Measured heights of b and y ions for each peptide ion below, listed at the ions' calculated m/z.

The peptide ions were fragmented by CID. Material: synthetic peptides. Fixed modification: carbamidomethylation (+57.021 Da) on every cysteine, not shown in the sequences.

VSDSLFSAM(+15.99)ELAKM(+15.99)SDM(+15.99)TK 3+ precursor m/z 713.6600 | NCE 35
248.160 (0.01)(y2) 255.615 (0.01)(y4++) 299.131 (0.01)(y5++) 302.135 (0.02)(b3) 389.167 (0.02)(b4) 395.196 (0.02)(y3)
472.215 (0.02)(y8++) 502.251 (0.09)(b5) 510.223 (0.01)(y4) 528.757 (0.01)(y9++) 593.278 (0.01)(y10++) 597.255 (0.01)(y5)
649.319 (0.04)(b6) 666.796 (0.03)(y11++) 698.345 (0.01)(b13++) 702.314 (0.11)(y12++) 736.351 (0.01)(b7) 744.290 (0.01)(y6)
745.830 (0.27)(y13++) 771.863 (0.01)(b14++) 807.388 (0.01)(b8) 815.379 (0.01)(b15++) 819.365 (1.00)(y14++) 872.892 (0.02)(b16++)
875.907 (0.16)(y15++) 919.423 (0.14)(y16++) 943.422 (0.01)(y8) 954.424 (0.01)(b9) 976.936 (0.30)(y17++) 996.934 (0.01)(b18++)
1020.452 (0.20)(y18++) 1056.506 (0.01)(y9) 1083.466 (0.01)(b10) 1196.550 (0.01)(b11) 1267.588 (0.01)(b12) 1395.682 (0.01)(b13)

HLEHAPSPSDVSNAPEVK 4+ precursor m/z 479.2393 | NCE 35
147.113 (0.03)(y1) 173.089 (0.01)(b4+++) 188.116 (0.01)(y3++) 229.119 (0.01)(b6+++) 236.642 (0.07)(y4++) 246.181 (0.11)(y2)
251.150 (0.01)(b2) 258.129 (0.01)(b7+++) 259.130 (0.03)(b4++) 272.160 (0.03)(y5++) 290.480 (0.01)(b8+++) 294.648 (0.04)(b5++)
319.491 (0.01)(b9+++) 329.182 (0.13)(y6++) 343.174 (0.02)(b6++) 357.833 (0.03)(b10+++) 372.698 (0.25)(y7++) 375.224 (0.05)(y3)
380.193 (0.02)(b3) 386.690 (0.05)(b7++) 390.856 (0.34)(b11+++) 419.867 (0.59)(b12+++) 422.232 (0.09)(y8++) 435.217 (0.03)(b8++)
472.277 (0.51)(y4) 479.746 (0.01)(y9++) 512.255 (0.01)(y15+++) 517.252 (0.03)(b4) 523.262 (0.01)(y10++) 536.246 (1.00)(b10++)
543.314 (0.20)(y5) 555.269 (0.02)(y16+++) 556.925 (0.05)(b16+++) 571.788 (0.05)(y11++) 585.781 (0.84)(b11++) 588.289 (0.08)(b5)
592.964 (0.01)(y17+++) 615.304 (0.01)(y12++) 629.297 (0.18)(b12++) 657.357 (0.32)(y6) 663.830 (0.03)(y13++) 685.342 (0.01)(b6)
686.318 (0.33)(b13++) 699.349 (0.01)(y14++) 721.837 (0.09)(b14++) 744.389 (0.21)(y7) 770.363 (0.01)(b15++) 772.374 (0.01)(b7)
832.400 (0.01)(y16++) 834.884 (0.03)(b16++) 843.457 (0.01)(y8) 869.426 (0.01)(b8) 884.418 (0.01)(b17++) 888.942 (0.01)(y17++)
956.458 (0.01)(b9) 958.484 (0.01)(y9) 1071.485 (0.01)(b10) 1170.554 (0.01)(b11)

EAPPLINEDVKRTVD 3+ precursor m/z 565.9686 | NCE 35
201.087 (0.01)(b2) 233.113 (0.01)(y2) 298.140 (0.01)(b3) 334.161 (0.02)(y3) 359.216 (0.03)(y6++) 395.193 (0.01)(b4)
416.730 (0.01)(y7++) 481.251 (0.04)(y8++) 490.262 (0.25)(y4) 508.277 (0.04)(b5) 538.273 (1.00)(y9++) 594.815 (0.53)(y10++)
618.357 (0.01)(y5) 621.361 (0.01)(b6) 651.357 (0.06)(y11++) 681.872 (0.01)(b12++) 699.883 (0.31)(y12++) 717.425 (0.06)(y6)
732.396 (0.01)(b13++) 735.404 (0.01)(b7) 748.409 (0.13)(y13++) 832.452 (0.01)(y7) 864.446 (0.01)(b8) 961.495 (0.01)(y8)
979.473 (0.01)(b9) 1398.759 (0.01)(y12)

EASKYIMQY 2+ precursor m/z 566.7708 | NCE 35
182.081 (0.47)(y1) 201.087 (0.06)(b2) 288.119 (0.02)(b3) 290.142 (0.07)(b5++) 310.140 (0.56)(y2) 346.684 (0.01)(b6++)
412.205 (0.04)(b7++) 416.214 (0.06)(b4) 423.215 (0.01)(y6++) 441.180 (1.00)(y3) 476.234 (0.71)(b8++) 502.250 (0.02)(y8++)
554.264 (0.12)(y4) 579.277 (0.04)(b5) 692.361 (0.31)(b6) 717.328 (0.19)(y5) 823.402 (0.38)(b7) 845.423 (0.05)(y6)
932.455 (0.16)(y7) 951.460 (0.40)(b8) 1003.492 (0.01)(y8)

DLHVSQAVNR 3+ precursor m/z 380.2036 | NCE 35
145.085 (0.01)(y2++) 175.119 (0.11)(y1) 194.619 (0.06)(y3++) 229.118 (1.00)(b2) 230.137 (0.15)(y4++) 233.126 (0.01)(b4++)
276.642 (0.03)(b5++) 289.162 (0.24)(y2) 294.167 (0.03)(y5++) 340.672 (0.17)(b6++) 366.177 (0.15)(b3) 387.217 (0.04)(y7++)
388.230 (0.34)(y3) 425.725 (0.10)(b8++) 455.746 (0.10)(y8++) 459.267 (0.31)(y4) 465.246 (0.04)(b4) 482.746 (0.07)(b9++)
512.288 (0.02)(y9++) 552.278 (0.05)(b5) 587.326 (0.01)(y5) 674.358 (0.01)(y6) 680.336 (0.06)(b6) 751.373 (0.06)(b7)
773.426 (0.01)(y7) 850.442 (0.01)(b8)

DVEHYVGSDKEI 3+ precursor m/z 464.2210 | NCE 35
132.102 (0.01)(y1) 195.123 (0.01)(y3++) 215.103 (0.22)(b2) 241.106 (0.01)(b4++) 252.637 (0.01)(y4++) 261.145 (0.01)(y2)
296.153 (0.07)(y5++) 324.664 (0.17)(y6++) 344.145 (0.01)(b3) 372.172 (0.50)(b6++) 374.198 (0.03)(y7++) 389.239 (0.07)(y3)
400.682 (0.10)(b7++) 455.729 (0.24)(y8++) 481.204 (0.03)(b4) 501.712 (0.06)(b9++) 504.266 (0.10)(y4) 524.259 (0.04)(y9++)
565.759 (0.03)(b10++) 588.780 (1.00)(y10++) 591.298 (0.11)(y5) 630.281 (0.54)(b11++) 638.314 (0.03)(y11++) 644.267 (0.10)(b5)
648.320 (0.68)(y6) 743.336 (0.14)(b6) 747.388 (0.01)(y7) 800.357 (0.03)(b7) 887.389 (0.01)(b8) 910.452 (0.01)(y8)
1002.416 (0.01)(b9) 1130.511 (0.01)(b10)

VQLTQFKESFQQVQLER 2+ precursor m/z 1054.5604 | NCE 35
304.162 (0.01)(y2) 341.218 (0.02)(b3) 417.246 (0.07)(y3) 442.266 (0.03)(b4) 524.283 (0.01)(y8++) 545.304 (0.21)(y4)
570.325 (0.03)(b5) 632.320 (0.01)(y10++) 644.373 (0.16)(y5) 696.367 (0.04)(y11++) 717.393 (0.10)(b6) 732.878 (0.01)(b12++)
769.902 (0.06)(y12++) 772.431 (0.23)(y6) 782.412 (0.01)(b13++) 833.931 (0.05)(y13++) 845.488 (0.05)(b7) 846.441 (0.02)(b14++)
884.455 (0.29)(y14++) 900.490 (0.26)(y7) 902.983 (0.01)(b15++) 940.997 (0.42)(y15++) 967.505 (0.01)(b16++) 974.531 (0.24)(b8)
1005.026 (0.06)(y16++) 1047.558 (0.19)(y8) 1061.563 (0.02)(b9) 1134.590 (0.85)(y9) 1208.631 (0.08)(b10) 1263.633 (1.00)(y10)
1336.690 (0.09)(b11) 1391.728 (0.68)(y11) 1464.748 (0.08)(b12) 1538.796 (0.52)(y12) 1563.817 (0.14)(b13) 1666.855 (0.15)(y13)
1691.875 (0.07)(b14) 1767.902 (0.13)(y14) 1804.959 (0.04)(b15) 1880.986 (0.07)(y15) 1934.002 (0.12)(b16)